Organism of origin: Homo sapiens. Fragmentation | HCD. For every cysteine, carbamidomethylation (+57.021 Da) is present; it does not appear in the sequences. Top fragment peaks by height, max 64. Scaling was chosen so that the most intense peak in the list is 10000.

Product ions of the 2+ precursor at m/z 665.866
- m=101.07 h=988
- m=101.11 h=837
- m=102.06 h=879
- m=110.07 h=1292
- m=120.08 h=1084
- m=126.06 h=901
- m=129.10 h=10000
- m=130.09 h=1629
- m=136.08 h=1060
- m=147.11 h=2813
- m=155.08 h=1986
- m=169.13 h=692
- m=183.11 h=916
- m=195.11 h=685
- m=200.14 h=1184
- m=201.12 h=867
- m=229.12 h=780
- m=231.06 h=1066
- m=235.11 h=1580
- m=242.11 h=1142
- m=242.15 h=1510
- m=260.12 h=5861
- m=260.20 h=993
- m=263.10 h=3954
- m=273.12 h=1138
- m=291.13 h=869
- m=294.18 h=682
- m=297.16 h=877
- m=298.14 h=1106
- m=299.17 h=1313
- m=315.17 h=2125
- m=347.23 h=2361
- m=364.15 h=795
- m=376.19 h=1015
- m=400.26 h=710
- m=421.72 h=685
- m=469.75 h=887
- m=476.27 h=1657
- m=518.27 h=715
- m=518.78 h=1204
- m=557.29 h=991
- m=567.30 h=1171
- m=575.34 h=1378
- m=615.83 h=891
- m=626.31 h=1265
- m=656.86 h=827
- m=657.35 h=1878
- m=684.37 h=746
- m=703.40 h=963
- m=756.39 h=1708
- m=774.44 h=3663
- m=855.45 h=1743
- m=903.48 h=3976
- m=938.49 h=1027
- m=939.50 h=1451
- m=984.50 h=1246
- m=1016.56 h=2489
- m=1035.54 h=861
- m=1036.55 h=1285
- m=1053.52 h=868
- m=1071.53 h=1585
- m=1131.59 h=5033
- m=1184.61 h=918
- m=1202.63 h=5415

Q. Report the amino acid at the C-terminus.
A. Lysine, written K.

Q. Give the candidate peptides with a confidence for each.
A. KADLEAQVESLK [99%]

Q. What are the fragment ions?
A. 147.11 (y1) | 260.20 (y2) | 347.23 (y3) | 476.27 (y4) | 575.34 (y5) | 703.40 (y6) | 774.44 (y7) | 903.48 (y8) | 1016.56 (y9) | 1131.59 (y10) | 1202.63 (y11) | 200.14 (b2) | 315.17 (b3) | 557.29 (b5) | 756.39 (b7) | 855.45 (b8) | 984.50 (b9) | 1071.53 (b10) | 1184.61 (b11) | 129.10 (y1-H2O) | 130.09 (y1-NH3) | 183.11 (b2-NH3) | 297.16 (b3-H2O) | 298.14 (b3-NH3) | 1053.52 (b10-H2O) | 101.11 (a1) | 656.86 (prec-H2O²⁺) | 657.35 (prec-NH3²⁺) | 201.12 (int SL) | 229.12 (int DL) | 299.17 (int AQV) | 101.07 (imm. Q) | 102.06 (imm. E)

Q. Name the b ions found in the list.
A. b2, b3, b5, b7, b8, b9, b10 and b11.